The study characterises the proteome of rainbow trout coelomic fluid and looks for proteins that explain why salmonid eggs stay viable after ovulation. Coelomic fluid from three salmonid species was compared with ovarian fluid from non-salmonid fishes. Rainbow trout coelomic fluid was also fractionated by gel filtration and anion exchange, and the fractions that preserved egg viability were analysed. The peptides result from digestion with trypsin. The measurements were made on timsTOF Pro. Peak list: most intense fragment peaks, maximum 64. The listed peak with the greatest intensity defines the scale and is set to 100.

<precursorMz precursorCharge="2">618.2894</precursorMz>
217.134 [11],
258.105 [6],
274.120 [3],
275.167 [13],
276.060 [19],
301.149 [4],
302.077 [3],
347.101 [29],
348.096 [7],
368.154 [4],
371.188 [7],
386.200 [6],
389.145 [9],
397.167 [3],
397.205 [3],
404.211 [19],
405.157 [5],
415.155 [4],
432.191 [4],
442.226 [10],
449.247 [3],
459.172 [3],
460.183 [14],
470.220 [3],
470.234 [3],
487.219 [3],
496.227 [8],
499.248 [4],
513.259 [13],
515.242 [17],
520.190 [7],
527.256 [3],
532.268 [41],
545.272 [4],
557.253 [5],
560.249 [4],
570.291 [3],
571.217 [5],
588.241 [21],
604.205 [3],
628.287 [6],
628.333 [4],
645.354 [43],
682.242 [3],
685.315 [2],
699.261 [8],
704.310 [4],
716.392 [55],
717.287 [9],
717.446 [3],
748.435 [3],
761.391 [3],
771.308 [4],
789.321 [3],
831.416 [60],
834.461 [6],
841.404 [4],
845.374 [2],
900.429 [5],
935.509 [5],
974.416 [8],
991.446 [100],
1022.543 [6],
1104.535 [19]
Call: MLC[+57.0215]DALQEAGK
Assignment confidence: 0.99
Modified residues: carbamidomethylation on C3
Molecular formula: C50H86N14O18S2
Theoretical neutral mass: 1234.5686 Da
Mass error: -3.5 ppm
Explained intensity: 72%
Bonds covered: 8 of 10
Protein: Heme-binding protein 2 (A0A8C9XB23)
Measured neutral mass: 1234.564 Da
Order not fixed by the main ion series: A9-K11
What each peak is:
991.45  y9
831.42  y8
716.39  y7
645.35  y6
532.27  y5
347.10  int C[+57.0215]DA
404.21  y4
1104.54  y10
515.24  y5-NH3
460.18  int LC[+57.0215]DA
275.17  y3
217.13  a2
442.23  int ALQE
389.15  int LC[+57.0215]D
974.42  y9-NH3
496.23  y9^2
520.19  b4
371.19  int LQE
258.11  int QE
386.20  y4-H2O
405.16  b3
628.33  y6-NH3
704.31  b6
487.22  y9-H2O^2
274.12  int LC[+57.0215]